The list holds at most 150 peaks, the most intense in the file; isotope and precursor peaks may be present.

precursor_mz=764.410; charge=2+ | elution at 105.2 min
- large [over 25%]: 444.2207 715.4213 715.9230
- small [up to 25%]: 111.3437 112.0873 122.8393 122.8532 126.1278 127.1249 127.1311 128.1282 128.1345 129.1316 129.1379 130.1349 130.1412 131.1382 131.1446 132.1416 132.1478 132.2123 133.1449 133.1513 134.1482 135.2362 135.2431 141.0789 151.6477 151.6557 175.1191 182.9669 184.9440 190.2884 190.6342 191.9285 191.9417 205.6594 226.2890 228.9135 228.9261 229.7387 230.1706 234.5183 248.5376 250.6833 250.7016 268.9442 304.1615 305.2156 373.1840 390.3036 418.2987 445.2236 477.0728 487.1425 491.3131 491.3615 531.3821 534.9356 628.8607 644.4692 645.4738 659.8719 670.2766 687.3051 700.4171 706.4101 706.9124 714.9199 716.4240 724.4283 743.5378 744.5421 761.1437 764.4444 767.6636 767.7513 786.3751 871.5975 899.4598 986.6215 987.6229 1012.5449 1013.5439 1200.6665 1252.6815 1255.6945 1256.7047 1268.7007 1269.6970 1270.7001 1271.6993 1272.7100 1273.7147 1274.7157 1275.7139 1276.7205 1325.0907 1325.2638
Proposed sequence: [TMTpro]-LLLVQDAS[Phospho]ER (99%)
Chemical formula: C57[13C]7H112N15[15N]2O23P; Cleavages seen: 8 of 9; Precursor neutral mass: 1526.805 Da
Explained peaks:
175.12 y1
304.16 y2
418.30 b1
531.38 b2
644.47 b3
743.54 b4
871.60 b5
986.62 b6
373.18 y3-H3PO4
444.22 y4-H3PO4
687.31 y6-H3PO4
786.38 y7-H3PO4
899.46 y8-H3PO4
1012.54 y9-H3PO4
390.30 a1
715.42 precursor-H3PO4++
112.09 imm R-NH3
305.22 cleaved tag
126.13 tag reporter
127.12 tag reporter
127.13 tag reporter
128.13 tag reporter
128.13 tag reporter
129.13 tag reporter
129.14 tag reporter
130.13 tag reporter
130.14 tag reporter
131.14 tag reporter
131.14 tag reporter
132.14 tag reporter
132.15 tag reporter
133.14 tag reporter
133.15 tag reporter
134.15 tag reporter
445.22 y4-H3PO4 isotope
645.47 b3 isotope
715.92 precursor-H3PO4++ isotope
716.42 precursor-H3PO4++ 2nd isotope
744.54 b4 isotope
987.62 b6 isotope
1013.54 y9-H3PO4 isotope

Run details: Sample organism: Mus musculus. enzyme=trypsin. MS instrument: Orbitrap Fusion | fragmentation: HCD.